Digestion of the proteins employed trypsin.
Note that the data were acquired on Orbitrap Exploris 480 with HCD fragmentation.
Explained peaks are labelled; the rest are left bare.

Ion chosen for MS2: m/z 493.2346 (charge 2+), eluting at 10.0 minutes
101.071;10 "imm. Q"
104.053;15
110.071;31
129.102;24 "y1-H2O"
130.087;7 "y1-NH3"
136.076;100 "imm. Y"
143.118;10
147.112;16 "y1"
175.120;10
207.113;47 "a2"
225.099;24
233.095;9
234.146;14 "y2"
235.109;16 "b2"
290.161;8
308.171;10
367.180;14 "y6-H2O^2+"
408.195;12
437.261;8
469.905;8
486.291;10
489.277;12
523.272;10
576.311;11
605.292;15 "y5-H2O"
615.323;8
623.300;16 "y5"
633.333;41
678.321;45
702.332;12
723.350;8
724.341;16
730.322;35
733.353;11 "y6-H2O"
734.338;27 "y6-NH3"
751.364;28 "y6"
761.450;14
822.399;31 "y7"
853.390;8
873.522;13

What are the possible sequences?
YAQEPYSK (99%)

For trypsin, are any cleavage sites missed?
Zero missed sites.

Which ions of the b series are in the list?
b2.